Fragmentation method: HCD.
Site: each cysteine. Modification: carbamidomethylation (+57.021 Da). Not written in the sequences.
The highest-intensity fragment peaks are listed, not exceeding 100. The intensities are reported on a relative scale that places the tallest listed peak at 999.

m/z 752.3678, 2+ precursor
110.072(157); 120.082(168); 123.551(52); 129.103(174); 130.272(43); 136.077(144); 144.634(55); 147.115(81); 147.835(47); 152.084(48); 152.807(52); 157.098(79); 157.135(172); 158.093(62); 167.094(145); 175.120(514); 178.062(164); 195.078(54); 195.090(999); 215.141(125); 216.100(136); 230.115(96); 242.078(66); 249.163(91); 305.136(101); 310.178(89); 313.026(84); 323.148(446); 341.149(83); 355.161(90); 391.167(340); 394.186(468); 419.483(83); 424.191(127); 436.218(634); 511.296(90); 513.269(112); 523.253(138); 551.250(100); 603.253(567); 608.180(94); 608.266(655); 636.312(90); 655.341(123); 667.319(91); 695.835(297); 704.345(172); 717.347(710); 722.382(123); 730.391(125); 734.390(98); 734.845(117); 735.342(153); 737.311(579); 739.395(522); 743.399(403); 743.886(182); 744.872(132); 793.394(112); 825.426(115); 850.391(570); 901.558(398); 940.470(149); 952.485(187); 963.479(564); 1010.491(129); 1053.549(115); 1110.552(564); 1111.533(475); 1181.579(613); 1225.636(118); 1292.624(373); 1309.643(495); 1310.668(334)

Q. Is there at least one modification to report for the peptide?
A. No, there is none to report.

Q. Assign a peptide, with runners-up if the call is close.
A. GHQAFLLEGDSSSR (prob. 99%)

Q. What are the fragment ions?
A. 110.07 = immonium H, 120.08 = immonium F, 158.09 = y1-17, 167.09 = a2, 175.12 = y1, 195.09 = b2, 305.14 = b3-18, 323.15 = b3, 394.19 = b4, 436.22 = y4, 551.25 = y5, 608.27 = y6, 737.31 = y7, 850.39 = y8, 963.48 = y9, 1110.55 = y10, 1181.58 = y11, 1292.62 = y12-17, 1309.64 = y12

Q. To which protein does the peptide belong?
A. von Willebrand factor A domain-containing protein 5A (VWA5A, O00534), residues 94 to 107.

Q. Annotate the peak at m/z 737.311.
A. The signal at m/z 737.311 corresponds to y7, namely the last 7 residues (EGDSSSR), charge 1+.

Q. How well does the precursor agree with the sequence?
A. Taking 752.3630 as the calculated m/z, the error equals +6.4 ppm.

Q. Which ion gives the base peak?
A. Ion: b2. m/z: 195.090. Corresponds to the first 2 residues (GH), charge 1+.